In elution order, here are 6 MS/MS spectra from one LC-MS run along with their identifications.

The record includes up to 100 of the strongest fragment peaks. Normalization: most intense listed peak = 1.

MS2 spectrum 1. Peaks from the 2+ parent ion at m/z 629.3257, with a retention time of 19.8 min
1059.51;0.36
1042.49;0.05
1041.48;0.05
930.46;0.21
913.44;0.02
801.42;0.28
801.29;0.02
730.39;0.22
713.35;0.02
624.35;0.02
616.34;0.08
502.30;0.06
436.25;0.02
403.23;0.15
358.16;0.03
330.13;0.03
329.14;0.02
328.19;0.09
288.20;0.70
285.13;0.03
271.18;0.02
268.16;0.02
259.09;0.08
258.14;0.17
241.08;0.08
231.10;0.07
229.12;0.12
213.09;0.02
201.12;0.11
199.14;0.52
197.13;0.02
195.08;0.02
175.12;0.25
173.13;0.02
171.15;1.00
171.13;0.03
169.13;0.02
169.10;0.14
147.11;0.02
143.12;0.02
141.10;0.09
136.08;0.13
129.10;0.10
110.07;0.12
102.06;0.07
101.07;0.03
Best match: VVEEANNVDIR
How sure: almost certain
Theoretical neutral mass: 1256.6361 Da | Intensity explained: 82% | Order not fixed by the main ion series: none
Annotation: 102.06 E immonium, 171.15 a2, 175.12 y1, 199.14 b2, 201.12 VE-CO internal, 229.12 VE internal, 231.10 EE-CO internal, 241.08 EE-H2O internal, 259.09 EE internal, 271.18 y2-NH3, 288.20 y2, 328.19 b3, 329.14 NVD internal, 330.13 EEA internal, 358.16 VEE internal, 403.23 y3, 502.30 y4, 616.34 y5, 713.35 y6-NH3, 730.39 y6, 801.42 y7, 913.44 y8-NH3, 930.46 y8, 1041.48 y9-H2O, 1042.49 y9-H2O 13C, 1059.51 y9

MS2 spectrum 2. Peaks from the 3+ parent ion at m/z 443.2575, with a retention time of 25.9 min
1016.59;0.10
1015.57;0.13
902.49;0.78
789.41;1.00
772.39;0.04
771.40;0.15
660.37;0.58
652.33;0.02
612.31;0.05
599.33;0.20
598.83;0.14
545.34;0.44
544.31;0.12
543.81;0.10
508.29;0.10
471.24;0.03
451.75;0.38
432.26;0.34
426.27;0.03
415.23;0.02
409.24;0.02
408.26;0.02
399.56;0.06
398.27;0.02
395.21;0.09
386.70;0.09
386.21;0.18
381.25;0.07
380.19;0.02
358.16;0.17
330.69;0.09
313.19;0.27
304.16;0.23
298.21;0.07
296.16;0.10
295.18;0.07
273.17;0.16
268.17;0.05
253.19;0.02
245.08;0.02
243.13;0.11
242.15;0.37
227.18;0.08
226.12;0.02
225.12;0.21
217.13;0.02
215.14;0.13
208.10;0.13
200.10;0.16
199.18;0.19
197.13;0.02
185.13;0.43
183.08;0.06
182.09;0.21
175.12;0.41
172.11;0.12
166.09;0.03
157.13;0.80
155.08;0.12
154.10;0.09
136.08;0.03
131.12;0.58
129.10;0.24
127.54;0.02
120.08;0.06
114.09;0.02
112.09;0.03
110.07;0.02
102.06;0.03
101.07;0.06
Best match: IQAIIEDIKER
How sure: almost certain
Theoretical neutral mass: 1326.7507 Da | Intensity explained: 81% | Order not fixed by the main ion series: I1-Q2
Annotation: 101.07 Q immonium, 102.06 E immonium, 112.09 R-NH3 immonium, 157.13 AI-CO internal, 172.11 QA-CO internal, 175.12 y1, 185.13 AI internal, 199.18 II-CO internal, 200.10 QA internal, 215.14 IE-CO internal, 225.12 b2-NH3, 227.18 II internal, 242.15 b2, 243.13 IE internal, 245.08 ED internal, 273.17 y4(2+), 295.18 b3-H2O, 296.16 b3-NH3, 298.21 AII internal, 304.16 y2, 313.19 b3, 330.69 y5(2+), 358.16 IED internal, 386.21 y6-H2O(2+), 395.21 y6(2+), 408.26 b4-H2O, 409.24 b4-NH3, 415.23 y3-NH3, 426.27 b4, 432.26 y3, 451.75 y7(2+), 471.24 IIED internal, 508.29 y8(2+), 543.81 y9(2+), 544.31 y9(2+) 13C, 545.34 y4, 598.83 y10-H2O(2+), 599.33 y10-NH3(2+), 660.37 y5, 771.40 y6-H2O, 772.39 y6-NH3, 789.41 y6, 902.49 y7, 1015.57 y8

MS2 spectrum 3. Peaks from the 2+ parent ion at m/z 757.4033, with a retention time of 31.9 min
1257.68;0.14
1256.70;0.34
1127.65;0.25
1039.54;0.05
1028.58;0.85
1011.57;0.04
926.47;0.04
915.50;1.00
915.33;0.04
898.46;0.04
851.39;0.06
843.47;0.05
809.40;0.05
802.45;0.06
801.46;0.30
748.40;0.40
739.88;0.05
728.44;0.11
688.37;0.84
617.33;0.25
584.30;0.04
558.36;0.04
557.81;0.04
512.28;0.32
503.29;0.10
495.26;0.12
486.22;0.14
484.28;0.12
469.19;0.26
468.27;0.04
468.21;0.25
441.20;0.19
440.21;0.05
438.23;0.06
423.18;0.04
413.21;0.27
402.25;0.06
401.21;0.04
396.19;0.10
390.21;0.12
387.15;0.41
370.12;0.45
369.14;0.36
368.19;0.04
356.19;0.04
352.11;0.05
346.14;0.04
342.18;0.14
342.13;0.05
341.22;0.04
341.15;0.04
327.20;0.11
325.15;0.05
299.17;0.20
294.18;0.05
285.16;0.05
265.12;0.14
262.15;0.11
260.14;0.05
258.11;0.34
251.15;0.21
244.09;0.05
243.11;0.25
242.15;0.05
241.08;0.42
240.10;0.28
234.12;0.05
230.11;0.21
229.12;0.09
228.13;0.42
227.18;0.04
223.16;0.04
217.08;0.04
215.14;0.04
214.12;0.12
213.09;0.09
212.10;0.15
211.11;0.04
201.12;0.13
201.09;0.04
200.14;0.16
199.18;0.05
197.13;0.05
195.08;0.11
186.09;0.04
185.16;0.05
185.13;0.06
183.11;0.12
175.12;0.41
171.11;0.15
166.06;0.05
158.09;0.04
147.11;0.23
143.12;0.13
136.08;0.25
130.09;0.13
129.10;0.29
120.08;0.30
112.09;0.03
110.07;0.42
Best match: QEEVINIANIQSR
How sure: almost certain
Theoretical neutral mass: 1512.7896 Da | Intensity explained: 62% | Order not fixed by the main ion series: Q1-E2
Annotation: 112.09 R-NH3 immonium, 158.09 y1-NH3, 175.12 y1, 185.13 IA internal, 186.09 AN internal, 200.14 IN-CO internal, 201.12 EV-CO internal, 211.11 EV-H2O internal, 228.13 IN internal, 229.12 EV internal, 230.11 a2, 240.10 b2-H2O, 241.08 b2-NH3, 242.15 IQ internal, 258.11 b2, 262.15 y2, 299.17 NIA internal, 327.20 VIN internal, 341.22 INI internal, 356.19 NIQ internal, 369.14 b3-H2O, 370.12 b3-NH3, 387.15 b3, 390.21 y3, 413.21 NIAN internal, 468.21 b4-H2O, 469.19 b4-NH3, 486.22 b4, 503.29 y4, 617.33 y5, 688.37 y6, 748.40 precursor-H2O(2+), 801.46 y7, 809.40 b7-NH3, 898.46 y8-NH3, 915.50 y8, 1011.57 y9-NH3, 1028.58 y9, 1127.65 y10, 1256.70 y11

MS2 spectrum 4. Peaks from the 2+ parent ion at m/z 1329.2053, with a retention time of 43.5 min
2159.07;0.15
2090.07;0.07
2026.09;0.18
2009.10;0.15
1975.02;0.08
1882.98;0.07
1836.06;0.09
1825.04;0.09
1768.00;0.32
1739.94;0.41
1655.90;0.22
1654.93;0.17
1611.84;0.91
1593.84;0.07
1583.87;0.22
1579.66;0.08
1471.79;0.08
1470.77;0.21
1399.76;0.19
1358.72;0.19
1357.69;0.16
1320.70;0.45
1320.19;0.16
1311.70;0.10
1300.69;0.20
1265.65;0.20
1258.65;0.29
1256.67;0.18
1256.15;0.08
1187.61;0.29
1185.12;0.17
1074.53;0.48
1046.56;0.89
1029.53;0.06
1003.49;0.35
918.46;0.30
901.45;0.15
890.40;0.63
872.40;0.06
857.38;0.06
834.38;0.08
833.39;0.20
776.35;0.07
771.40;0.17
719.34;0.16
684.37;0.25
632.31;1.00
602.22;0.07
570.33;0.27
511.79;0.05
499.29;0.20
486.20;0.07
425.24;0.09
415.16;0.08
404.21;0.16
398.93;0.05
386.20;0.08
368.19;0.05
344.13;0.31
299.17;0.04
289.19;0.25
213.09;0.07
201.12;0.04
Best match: KGAELANSFKPDVIIALGGGSPMDAAK
How sure: almost certain
Theoretical neutral mass: 2656.3894 Da | Intensity explained: 83% | Order not fixed by the main ion series: K1-E4, P11-D12, P22-M23
Annotation: 201.12 y2-NH3, 213.09 PD internal, 289.19 y3, 299.17 LAN internal, 344.13 PMD internal, 368.19 b4-H2O, 386.20 b4, 404.21 y4, 415.16 PMDA internal, 425.24 PDVI internal, 486.20 PMDAA internal, 499.29 b5, 570.33 b6, 632.31 y6, 684.37 b7, 719.34 y7, 771.40 b8, 776.35 y8, 833.39 y9, 872.40 y10-H2O, 890.40 y10, 901.45 b9-NH3, 918.46 b9, 1003.49 y11, 1029.53 b10-NH3, 1046.56 b10, 1074.53 y12, 1185.12 b24(2+), 1187.61 y13, 1256.15 b26(2+), 1258.65 b12, 1300.69 y14, 1320.19 precursor-H2O(2+), 1320.70 precursor-NH3(2+), 1357.69 b13, 1399.76 y15, 1583.87 b15, 1593.84 y17-H2O, 1611.84 y17, 1654.93 b16, 1739.94 y18, 1768.00 b17, 1825.04 b18, 2026.09 b21

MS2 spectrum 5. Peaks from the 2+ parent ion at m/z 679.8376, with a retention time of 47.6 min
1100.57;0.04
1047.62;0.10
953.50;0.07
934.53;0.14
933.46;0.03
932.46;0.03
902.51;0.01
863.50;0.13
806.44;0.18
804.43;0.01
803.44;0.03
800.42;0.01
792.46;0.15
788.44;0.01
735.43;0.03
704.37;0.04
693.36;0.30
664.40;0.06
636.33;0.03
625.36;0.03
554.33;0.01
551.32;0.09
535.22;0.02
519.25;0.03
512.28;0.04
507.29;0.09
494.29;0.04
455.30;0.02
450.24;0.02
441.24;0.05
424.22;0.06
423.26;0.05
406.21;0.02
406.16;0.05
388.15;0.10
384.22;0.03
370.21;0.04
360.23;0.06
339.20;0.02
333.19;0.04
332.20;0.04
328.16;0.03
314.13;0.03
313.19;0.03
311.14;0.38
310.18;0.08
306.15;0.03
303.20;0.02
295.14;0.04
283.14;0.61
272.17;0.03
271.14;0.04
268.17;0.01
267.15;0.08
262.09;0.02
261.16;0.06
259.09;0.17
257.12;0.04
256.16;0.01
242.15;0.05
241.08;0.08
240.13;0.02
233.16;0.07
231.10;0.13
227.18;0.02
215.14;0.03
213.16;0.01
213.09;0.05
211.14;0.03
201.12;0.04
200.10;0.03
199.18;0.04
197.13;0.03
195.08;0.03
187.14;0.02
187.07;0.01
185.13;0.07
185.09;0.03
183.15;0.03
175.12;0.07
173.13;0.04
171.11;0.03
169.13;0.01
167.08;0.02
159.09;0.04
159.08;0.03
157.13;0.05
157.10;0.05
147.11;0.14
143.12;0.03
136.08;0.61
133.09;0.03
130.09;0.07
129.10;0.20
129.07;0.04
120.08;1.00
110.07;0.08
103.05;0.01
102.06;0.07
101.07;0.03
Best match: EEFFLGEFGGVK
How sure: almost certain
Theoretical neutral mass: 1357.6554 Da | Intensity explained: 37% | Order not fixed by the main ion series: G10-V11
Annotation: 102.06 a1, 120.08 F immonium, 129.10 y1-H2O, 130.09 y1-NH3, 147.11 y1, 231.10 a2, 241.08 b2-H2O, 259.09 b2, 303.20 y3, 360.23 y4, 388.15 b3-H2O, 406.16 b3, 507.29 y5, 535.22 b4-H2O, 636.33 y6, 693.36 y7, 788.44 y8-H2O, 806.44 y8, 953.50 y9, 1100.57 y10

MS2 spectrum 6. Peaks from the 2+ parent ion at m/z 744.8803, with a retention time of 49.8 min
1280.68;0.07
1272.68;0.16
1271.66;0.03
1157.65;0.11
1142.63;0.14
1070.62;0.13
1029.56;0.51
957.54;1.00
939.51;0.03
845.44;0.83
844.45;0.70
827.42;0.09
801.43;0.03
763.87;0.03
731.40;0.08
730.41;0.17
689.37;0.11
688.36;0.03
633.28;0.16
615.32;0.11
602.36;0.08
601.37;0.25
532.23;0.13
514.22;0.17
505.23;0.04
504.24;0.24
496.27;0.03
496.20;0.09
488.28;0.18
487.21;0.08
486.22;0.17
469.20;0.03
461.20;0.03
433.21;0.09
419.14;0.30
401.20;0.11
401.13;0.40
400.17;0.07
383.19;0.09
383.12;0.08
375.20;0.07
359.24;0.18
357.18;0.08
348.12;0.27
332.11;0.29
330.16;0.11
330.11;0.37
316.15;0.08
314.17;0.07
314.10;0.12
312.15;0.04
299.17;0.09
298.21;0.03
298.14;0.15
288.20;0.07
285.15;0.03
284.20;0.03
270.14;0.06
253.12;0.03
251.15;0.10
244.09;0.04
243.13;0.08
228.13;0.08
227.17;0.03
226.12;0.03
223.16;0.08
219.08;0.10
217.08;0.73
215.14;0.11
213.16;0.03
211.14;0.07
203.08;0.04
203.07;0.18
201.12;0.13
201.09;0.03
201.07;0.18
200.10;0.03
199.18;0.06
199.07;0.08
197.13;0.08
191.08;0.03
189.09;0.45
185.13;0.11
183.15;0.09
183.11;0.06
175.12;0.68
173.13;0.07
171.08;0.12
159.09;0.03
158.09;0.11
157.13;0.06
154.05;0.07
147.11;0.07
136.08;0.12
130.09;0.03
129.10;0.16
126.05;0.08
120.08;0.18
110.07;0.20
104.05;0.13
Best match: SEDSIINEIEAIR
How sure: almost certain
Theoretical neutral mass: 1487.7468 Da | Intensity explained: 55% | Order not fixed by the main ion series: S1-E2
Annotation: 157.13 AI-CO internal, 158.09 y1-NH3, 173.13 SI-CO internal, 175.12 y1, 183.11 SI-H2O internal, 185.13 AI internal, 189.09 a2, 199.07 b2-H2O, 199.18 II-CO internal, 201.09 EA internal, 201.12 SI internal, 203.07 DS internal, 215.14 EI-CO internal, 217.08 b2, 227.17 II internal, 228.13 IN internal, 243.13 EI internal, 244.09 NE internal, 288.20 y2, 298.14 DSI-H2O internal, 314.10 b3-H2O, 314.17 IEA internal, 316.15 DSI internal, 332.11 b3, 357.18 INE internal, 359.24 y3, 401.13 b4-H2O, 419.14 b4, 486.22 NEIE internal, 488.28 y4, 514.22 b5-H2O, 601.37 y5, 730.41 y6, 827.42 y7-NH3, 844.45 y7, 957.54 y8, 1070.62 y9, 1157.65 y10, 1272.68 y11

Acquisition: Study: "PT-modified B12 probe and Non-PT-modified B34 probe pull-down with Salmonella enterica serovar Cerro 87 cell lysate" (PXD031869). Taxonomy: Salmonella enterica subsp. enterica serovar Cerro. Sample conditions: strain: Cerro 87; material: cell lysate pull-down; medium: LB; treatment: PT-modified DNA probe B12 pull-down. Digest: trypsin. For these measurements the instrument was Q Exactive.